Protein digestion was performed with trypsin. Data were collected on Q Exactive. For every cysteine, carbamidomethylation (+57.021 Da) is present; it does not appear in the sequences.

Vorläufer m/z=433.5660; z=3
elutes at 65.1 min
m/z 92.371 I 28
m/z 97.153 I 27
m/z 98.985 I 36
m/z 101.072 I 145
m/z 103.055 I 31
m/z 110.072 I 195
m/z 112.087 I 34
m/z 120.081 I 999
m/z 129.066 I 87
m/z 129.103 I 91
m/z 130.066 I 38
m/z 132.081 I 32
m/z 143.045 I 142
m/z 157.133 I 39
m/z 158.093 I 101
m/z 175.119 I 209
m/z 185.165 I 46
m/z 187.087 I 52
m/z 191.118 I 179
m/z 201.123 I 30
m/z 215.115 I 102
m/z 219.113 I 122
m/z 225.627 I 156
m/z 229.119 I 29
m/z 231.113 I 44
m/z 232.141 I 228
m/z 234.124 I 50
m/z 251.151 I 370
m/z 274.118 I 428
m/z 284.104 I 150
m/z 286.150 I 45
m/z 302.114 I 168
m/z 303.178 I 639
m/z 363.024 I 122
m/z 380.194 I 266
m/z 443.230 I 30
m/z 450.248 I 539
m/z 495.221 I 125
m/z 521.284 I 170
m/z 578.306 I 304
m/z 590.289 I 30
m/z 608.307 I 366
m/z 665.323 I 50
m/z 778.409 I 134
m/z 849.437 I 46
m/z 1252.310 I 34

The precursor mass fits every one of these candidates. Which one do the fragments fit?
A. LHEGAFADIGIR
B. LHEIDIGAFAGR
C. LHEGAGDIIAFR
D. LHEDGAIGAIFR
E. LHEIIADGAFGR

Best fit: B

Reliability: firm, 99%
Peak identities:
y1	175.119
y2	232.141
y3	303.178
y4	450.248
y4^2	225.627
y5	521.284
y6	578.306
b2	251.151
b3	380.194
b5	608.307
b7	778.409
y1-NH3	158.093
y2-NH3	215.115
y3-NH3	286.150
b5-H2O	590.289
GA-CO internal	101.072
GA internal	129.066
AF-CO internal	191.118
ID-CO internal	201.123
AF internal	219.113
ID internal	229.119
HEID internal	495.221
imm H	110.072
imm R-NH3	112.087
imm F	120.081